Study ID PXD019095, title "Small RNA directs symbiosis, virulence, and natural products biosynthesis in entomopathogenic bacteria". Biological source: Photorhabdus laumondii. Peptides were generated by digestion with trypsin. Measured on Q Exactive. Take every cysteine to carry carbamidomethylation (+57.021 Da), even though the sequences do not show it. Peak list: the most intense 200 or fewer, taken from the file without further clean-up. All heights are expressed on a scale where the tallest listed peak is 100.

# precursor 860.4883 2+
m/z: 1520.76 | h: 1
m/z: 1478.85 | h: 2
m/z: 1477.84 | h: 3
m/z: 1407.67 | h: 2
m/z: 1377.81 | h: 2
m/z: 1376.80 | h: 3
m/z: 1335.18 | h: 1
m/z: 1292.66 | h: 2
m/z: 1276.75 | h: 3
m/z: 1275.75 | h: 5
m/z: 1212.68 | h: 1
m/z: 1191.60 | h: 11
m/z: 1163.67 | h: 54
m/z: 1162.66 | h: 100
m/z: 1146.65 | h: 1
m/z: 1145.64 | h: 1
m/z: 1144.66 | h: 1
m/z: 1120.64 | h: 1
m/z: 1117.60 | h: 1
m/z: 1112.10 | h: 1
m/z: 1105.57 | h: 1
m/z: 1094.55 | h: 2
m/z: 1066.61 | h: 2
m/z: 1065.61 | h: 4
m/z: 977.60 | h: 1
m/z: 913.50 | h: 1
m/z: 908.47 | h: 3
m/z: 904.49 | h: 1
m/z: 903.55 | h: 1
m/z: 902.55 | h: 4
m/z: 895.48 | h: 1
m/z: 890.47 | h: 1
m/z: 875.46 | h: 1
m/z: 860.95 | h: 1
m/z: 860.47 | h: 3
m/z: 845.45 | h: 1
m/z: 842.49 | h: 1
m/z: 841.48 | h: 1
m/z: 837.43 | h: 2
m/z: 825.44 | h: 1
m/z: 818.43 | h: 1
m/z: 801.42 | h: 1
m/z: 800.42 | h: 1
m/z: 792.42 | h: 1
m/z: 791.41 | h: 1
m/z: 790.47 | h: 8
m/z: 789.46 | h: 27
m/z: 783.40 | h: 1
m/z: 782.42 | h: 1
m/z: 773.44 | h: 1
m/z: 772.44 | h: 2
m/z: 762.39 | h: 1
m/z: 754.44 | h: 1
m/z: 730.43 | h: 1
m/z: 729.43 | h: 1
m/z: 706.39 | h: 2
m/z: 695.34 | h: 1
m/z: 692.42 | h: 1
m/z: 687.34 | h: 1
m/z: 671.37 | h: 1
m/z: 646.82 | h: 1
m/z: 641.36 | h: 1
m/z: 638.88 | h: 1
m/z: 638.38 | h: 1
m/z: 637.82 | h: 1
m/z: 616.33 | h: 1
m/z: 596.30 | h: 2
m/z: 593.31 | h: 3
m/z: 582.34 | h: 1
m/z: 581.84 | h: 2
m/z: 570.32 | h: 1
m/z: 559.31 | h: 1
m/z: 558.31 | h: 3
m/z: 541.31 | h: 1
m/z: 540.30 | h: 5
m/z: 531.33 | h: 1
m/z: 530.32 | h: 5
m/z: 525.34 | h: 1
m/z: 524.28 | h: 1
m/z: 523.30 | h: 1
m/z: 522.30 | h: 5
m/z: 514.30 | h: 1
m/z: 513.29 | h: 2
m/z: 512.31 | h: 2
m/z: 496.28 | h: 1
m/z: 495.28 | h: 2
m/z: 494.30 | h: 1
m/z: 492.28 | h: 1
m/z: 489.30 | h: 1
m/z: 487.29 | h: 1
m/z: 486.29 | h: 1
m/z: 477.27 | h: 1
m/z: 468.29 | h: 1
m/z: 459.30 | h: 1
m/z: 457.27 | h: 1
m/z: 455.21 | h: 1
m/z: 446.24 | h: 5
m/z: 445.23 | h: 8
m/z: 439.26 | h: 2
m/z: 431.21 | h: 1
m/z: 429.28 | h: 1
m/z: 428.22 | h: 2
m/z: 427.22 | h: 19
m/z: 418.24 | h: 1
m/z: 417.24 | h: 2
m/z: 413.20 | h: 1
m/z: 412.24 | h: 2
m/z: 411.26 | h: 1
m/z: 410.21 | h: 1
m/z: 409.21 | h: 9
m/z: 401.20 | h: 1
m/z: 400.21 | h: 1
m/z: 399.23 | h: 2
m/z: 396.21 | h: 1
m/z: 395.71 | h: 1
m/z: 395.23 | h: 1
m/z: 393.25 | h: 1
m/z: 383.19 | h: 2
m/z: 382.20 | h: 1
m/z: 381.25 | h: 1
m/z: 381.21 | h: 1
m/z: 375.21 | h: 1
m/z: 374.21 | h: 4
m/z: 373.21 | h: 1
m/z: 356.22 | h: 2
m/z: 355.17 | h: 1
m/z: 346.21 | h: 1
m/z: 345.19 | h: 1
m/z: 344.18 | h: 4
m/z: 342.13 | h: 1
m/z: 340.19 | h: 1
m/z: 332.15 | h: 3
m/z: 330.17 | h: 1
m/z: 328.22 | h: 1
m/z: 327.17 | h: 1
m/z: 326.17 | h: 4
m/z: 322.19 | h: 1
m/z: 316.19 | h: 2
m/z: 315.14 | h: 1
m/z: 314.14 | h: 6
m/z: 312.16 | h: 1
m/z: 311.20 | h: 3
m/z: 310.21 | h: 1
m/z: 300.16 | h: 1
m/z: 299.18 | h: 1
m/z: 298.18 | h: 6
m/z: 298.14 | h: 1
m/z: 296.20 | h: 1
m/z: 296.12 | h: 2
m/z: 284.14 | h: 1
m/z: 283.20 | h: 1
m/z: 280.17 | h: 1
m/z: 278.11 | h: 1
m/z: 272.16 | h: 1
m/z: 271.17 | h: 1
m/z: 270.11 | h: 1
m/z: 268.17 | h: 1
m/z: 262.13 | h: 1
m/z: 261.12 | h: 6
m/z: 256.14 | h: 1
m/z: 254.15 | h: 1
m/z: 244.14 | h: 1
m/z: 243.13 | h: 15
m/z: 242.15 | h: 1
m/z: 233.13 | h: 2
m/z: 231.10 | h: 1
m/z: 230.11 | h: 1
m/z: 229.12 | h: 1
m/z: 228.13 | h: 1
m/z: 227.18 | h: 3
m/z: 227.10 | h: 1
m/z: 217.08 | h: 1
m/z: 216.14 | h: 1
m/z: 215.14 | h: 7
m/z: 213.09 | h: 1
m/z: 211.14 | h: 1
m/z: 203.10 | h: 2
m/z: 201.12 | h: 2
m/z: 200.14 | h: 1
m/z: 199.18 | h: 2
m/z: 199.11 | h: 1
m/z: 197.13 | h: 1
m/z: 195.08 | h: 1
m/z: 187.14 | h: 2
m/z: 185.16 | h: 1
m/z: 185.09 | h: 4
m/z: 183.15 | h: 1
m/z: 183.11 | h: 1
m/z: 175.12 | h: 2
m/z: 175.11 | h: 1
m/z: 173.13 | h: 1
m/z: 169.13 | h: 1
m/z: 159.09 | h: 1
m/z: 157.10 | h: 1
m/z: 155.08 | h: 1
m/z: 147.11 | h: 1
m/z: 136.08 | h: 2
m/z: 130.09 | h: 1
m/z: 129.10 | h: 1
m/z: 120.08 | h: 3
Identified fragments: y1 (175.12), y2 (322.19), y6 (692.42), y7 (789.46), y7²⁺ (395.23), y8 (902.55), y9 (1065.61), y10 (1162.66), y10²⁺ (581.84), y11 (1275.75), y11²⁺ (638.38), y12 (1376.80), y13 (1477.84), b2 (243.13), b3 (344.18), b4 (445.23), b5 (558.31), b7 (818.43), y7-NH3 (772.44), y10-H2O (1144.66), y10-NH3 (1145.64), b3-H2O (326.17), b4-H2O (427.22), b5-H2O (540.30), b7-H2O (800.42), b8-H2O (913.50), a2 (215.14), a3 (316.19), a4 (417.24), a5 (530.32), internal PG (155.08), internal TT-CO (175.11), internal LP-CO (183.15), internal TT-H2O (185.09), internal LL-CO (199.18), internal TT (203.10), internal LP (211.14), internal ET-H2O (213.09), internal LL (227.18), internal ET (231.10), internal PY-CO (233.13), internal PY (261.12), internal IPG (268.17), internal ETT-H2O (314.14), internal ETT (332.15), internal LPY (374.21), internal IPGL (381.25), internal PGLLS (468.29), internal LPYI (487.29), internal PYIPGL (641.36), imm F (120.08), imm Y (136.08), a2 isotope (216.14), b2 isotope (244.14), internal PY isotope (262.13), internal ETT-H2O isotope (315.14), b3-H2O isotope (327.17), b3 isotope (345.19), internal LPY isotope (375.21), a4 isotope (418.24), b4-H2O isotope (428.22), a5 isotope (531.33), b5-H2O isotope (541.31), b5 isotope (559.31), y10²⁺ isotope (582.34), y11²⁺ isotope (638.88), y7-NH3 isotope (773.44), y7 isotope (790.47), b7-H2O isotope (801.42), y8 isotope (903.55), y9 isotope (1066.61), y10-NH3 isotope (1146.65), y10 isotope (1163.67), y11 isotope (1276.75), y12 isotope (1377.81), y13 isotope (1478.85)
Peptide call: IETTLPYIPGLLSFR
Confidence: 99%
Also possible: none
Modifications: none
Elemental formula: C82H130N18O22
Intensity explained: 72%
Cleavages seen: 10 of 14
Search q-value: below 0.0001
Neutral mass: 1718.962 Da
Stretches of unproven order: I1-E2, G10-S13
Looks chimeric with: VTLDTPWAMLFPSSR (2+), giving b2 (201.12), y4 (446.24), y5 (593.31), y6 (706.39), y7 (837.43), y8 (908.47), y9 (1094.55), y10 (1191.60), y11 (1292.66), y12 (1407.67), y13 (1520.76)